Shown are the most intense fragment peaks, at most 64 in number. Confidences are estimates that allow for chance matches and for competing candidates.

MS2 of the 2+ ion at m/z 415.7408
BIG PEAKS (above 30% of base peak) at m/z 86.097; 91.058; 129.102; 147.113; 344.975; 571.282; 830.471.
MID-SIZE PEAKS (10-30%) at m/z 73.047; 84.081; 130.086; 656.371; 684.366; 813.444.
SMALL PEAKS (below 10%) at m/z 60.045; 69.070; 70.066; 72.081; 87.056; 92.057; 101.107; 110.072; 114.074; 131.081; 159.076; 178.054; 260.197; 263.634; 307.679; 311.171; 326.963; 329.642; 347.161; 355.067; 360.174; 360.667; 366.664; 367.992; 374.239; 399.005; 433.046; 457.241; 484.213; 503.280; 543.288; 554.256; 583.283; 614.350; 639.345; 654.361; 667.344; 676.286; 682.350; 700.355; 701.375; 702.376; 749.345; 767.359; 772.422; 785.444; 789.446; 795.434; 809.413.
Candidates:
  KAEQNLK (prob. 95%)
Mods: none
Molecular formula: C35H63N11O12
Calculated monoisotopic mass: 829.4658 Da
Error: +1.5 ppm
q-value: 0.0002
Protein: Outer membrane protein, cobalt-zinc-cadmium efflux system (SAMN05444388_11472, A0A1M5UNJ6)
Position in protein: 197-203
Protein's organism: Flavobacterium johnsoniae
Peak assignments: 84.081 K-NH3 immonium | 86.097 L/I immonium | 87.056 N immonium | 101.107 a1 | 129.102 y1-H2O | 130.086 y1-NH3 | 147.113 y1 | 260.197 y2 | 311.171 b3-H2O | 374.239 y3 | 457.241 b4 | 543.288 a5 | 554.256 b5-NH3 | 571.282 b5 | 656.371 a6 | 667.344 b6-NH3 | 684.366 b6 | 702.376 y6 | 830.471 p

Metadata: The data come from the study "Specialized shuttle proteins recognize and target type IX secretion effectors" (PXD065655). Sample source (organism): Flavobacterium johnsoniae. The sample: strain: CJ1827 (streptomycin-resistant derivative of ATCC 17061); material: cell lysate; medium: Casitone Yeast Extract (CYE); extract: anti-GFP co-immunoprecipitation after DSSO cross-linking. The proteins were cleaved with trypsin. Instrument of acquisition: Q Exactive Plus. The peak lists were processed by MaxQuant, which moves fragments of known charge to their 1+ m/z.